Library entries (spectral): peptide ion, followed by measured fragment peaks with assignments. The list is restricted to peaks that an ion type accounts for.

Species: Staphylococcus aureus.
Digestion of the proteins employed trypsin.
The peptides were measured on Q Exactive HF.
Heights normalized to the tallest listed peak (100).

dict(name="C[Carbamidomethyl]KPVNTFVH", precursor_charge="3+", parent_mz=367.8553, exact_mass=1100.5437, ms2=[(84.081, 21.01, "imm K-NH3"), (87.056, 10.17, "imm N"), (110.072, 52.64, "imm H"), (120.081, 18.73, "imm F"), (133.043, 10.37, "a1"), (156.077, 100.00, "y1"), (169.134, 16.63, "int. PV-CO"), (197.129, 6.49, "int. PV"), (221.130, 6.35, "int. TF-CO"), (237.135, 7.39, "y2-H2O"), (249.124, 4.40, "int. TF"), (255.145, 21.62, "y2"), (271.123, 7.24, "b2-H2O"), (272.107, 11.71, "b2-NH3"), (289.133, 8.64, "b2"), (311.172, 3.77, "int. PVN"), (402.214, 4.27, "y3"), (468.227, 3.29, "b4-NH3")])
Confidence: very likely